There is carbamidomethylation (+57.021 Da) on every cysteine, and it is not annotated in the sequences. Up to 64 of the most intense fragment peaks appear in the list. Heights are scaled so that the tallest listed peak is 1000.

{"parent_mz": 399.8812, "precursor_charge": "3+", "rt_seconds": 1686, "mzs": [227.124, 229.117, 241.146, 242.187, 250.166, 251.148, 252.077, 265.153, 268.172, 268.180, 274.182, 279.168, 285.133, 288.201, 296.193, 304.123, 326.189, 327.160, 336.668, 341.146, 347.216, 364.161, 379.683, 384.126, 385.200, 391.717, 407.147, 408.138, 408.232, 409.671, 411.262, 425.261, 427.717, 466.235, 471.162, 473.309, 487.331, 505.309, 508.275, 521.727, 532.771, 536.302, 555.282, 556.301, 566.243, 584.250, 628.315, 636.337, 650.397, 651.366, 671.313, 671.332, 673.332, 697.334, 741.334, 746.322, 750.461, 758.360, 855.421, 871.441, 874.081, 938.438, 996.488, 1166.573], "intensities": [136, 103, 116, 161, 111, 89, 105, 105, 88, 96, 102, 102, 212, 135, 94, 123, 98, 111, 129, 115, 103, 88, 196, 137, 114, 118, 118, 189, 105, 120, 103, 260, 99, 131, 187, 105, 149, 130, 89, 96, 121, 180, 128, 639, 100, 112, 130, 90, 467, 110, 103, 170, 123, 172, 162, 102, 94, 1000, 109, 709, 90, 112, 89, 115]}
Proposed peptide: VNILSDMHLR
Chance of being right: 99%
Could also be: none
Modified residues: none | Chemical formula: C51H88N16O15S | Precursor mass error: -9.8 ppm | Protein match: RNA-binding protein FXR1 (Fxr1, Q61584) | Taxon: Mus musculus | Measured neutral mass: 1196.622 Da | Order not fixed by the main ion series: V1-I3, L9-R10
Marked peaks: y2 at 288.201, y5-H2O++ at 327.160, y6++ at 379.683, y3-NH3 at 408.232, y3 at 425.261, y7-NH3++ at 427.717, int. SDMH at 471.162, y4 at 556.301, y5 at 671.332, y6-NH3 at 741.334, y6 at 758.360, y7 at 871.441

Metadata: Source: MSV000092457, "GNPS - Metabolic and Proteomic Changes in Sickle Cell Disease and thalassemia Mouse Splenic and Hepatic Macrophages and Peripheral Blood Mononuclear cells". Sample organism: Mus musculus. Experimental condition: material: spleen macrophages; health: beta-thalassemia; genotype: Hbbth3/+ (heterozygous beta1/beta2 globin deletion). enzyme=trypsin. Mass spectrometer used: timsTOF Pro 2.